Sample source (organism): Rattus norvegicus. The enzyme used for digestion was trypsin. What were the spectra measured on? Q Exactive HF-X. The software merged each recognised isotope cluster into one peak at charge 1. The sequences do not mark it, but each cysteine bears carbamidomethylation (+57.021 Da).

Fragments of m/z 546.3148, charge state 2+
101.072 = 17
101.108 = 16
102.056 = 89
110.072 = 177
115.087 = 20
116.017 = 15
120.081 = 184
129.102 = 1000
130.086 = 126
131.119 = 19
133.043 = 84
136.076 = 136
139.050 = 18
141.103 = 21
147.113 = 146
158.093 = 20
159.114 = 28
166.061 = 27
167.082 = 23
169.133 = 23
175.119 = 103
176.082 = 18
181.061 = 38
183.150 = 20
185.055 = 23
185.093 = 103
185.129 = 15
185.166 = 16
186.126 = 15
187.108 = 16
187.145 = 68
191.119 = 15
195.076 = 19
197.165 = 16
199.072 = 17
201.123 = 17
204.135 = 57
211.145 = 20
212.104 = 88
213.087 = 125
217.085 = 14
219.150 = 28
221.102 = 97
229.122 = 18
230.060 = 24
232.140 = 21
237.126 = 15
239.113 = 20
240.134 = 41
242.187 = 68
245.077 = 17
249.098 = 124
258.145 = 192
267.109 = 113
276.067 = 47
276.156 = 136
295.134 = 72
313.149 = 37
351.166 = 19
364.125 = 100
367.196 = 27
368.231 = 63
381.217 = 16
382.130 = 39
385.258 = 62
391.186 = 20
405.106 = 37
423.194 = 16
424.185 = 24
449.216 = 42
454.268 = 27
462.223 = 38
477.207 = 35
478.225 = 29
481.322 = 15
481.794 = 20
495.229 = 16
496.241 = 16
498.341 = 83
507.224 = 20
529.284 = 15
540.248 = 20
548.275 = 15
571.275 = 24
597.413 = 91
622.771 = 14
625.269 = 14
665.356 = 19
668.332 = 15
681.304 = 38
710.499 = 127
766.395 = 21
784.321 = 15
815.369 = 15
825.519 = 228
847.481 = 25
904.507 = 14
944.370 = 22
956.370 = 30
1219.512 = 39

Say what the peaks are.
102.056 a1; 110.072 imm H; 158.093 y1-NH3; 175.119 y1; 239.113 a2; 249.098 b2-H2O; 267.109 b2; 364.125 b3-H2O; 368.231 y3-NH3; 382.130 b3; 385.258 y3; 477.207 b4-H2O; 481.322 y4-NH3; 481.794 y8^2+; 495.229 b4; 498.341 y4; 597.413 y5; 710.499 y6; 825.519 y7

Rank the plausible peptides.
- EHDLVLPIR [99%]